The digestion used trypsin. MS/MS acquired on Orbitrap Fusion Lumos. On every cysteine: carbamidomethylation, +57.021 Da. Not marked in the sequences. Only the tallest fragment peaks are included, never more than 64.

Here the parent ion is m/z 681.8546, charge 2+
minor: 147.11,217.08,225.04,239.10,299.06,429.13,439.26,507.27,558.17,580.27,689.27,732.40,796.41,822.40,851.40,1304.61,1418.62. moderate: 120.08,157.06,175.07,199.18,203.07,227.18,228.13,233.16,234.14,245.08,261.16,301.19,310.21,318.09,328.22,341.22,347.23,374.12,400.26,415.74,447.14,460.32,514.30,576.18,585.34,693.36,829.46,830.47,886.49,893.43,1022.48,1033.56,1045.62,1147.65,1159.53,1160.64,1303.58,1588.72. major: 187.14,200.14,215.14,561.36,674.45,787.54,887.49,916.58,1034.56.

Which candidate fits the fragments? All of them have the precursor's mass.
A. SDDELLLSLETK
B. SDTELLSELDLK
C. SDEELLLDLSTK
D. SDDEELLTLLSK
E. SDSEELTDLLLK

Option D: SDDEELLTLLSK.

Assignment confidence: 99%
Peak identities:
147.11	y_1+
234.14	y_2+
347.23	y_3+
460.32	y_4+
561.36	y_5+
674.45	y_6+
787.54	y_7+
916.58	y_8+
1045.62	y_9+
1160.64	y_10+
203.07	b_2+
318.09	b_3+
447.14	b_4+
576.18	b_5+
689.27	b_6+
514.30	y_9-H2O++
429.13	b_4-H2O+
558.17	b_5-H2O+
175.07	a_2+
374.12	DEE internal
Looks chimeric with: TLLFGPFANVGPK, charge 2, m/z 680.89; its peaks: b_2+ 215.14, y_3+ 301.19, b_3+ 328.22, y_4+ 400.26, y_6+ 585.34, y_7+ 732.40, y_8+ 829.46, y_9+ 886.49, y_10+ 1033.56